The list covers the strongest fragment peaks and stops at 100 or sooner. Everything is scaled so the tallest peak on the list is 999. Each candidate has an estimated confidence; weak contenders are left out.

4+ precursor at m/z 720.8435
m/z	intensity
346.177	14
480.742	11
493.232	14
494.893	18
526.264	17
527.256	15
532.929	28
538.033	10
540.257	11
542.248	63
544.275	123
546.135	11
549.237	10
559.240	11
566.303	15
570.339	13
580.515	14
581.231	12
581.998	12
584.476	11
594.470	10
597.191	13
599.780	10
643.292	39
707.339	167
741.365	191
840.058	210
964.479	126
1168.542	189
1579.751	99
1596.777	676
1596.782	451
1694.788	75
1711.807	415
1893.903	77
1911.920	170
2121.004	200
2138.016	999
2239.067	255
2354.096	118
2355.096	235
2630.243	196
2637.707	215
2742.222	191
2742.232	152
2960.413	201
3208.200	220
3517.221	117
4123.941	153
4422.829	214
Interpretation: YSIYDTPESIN(deam)NQFKDKEYPGNEK [50%] / YSIYDTPESINN(deam)QFKDKEYPGNEK [25%] / YSIYDTPESINNQFKDKEYPGNEK selected as M+1 [5%]
From protein: Lipoprotein (CD630_14860, Q18C05) | Taxon: Clostridioides difficile | Observed mass: 2879.345 Da
Annotation, assuming the first:
mz,ion
544.28,y5
707.34,y6
964.48,y8
540.26,y9^2+
1596.78,y13
532.93,y13^3+
1711.81,y14
1911.92,y16
2138.02,y18
2239.07,y19
2354.10,y20
2630.24,y22
527.26,b4
526.26,y5-H2O
1579.75,y13-NH3
1694.79,y14-NH3
1893.90,y16-H2O
2121.00,y18-NH3
1168.54,y20-H2O^2+
346.18,b3-H2O
493.23,internal IYDT
542.25,internal PESIN(deam)
2355.10,y20 iso1

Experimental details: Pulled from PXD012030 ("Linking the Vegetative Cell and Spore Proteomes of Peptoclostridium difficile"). Sample organism: Clostridioides difficile 630. Sample details: strain: 630; method: 15N metabolic labelling; ZIC-HILIC fractionation; nanoLC FT-ICR MS/MS. Proteins were proteolysed with trypsin.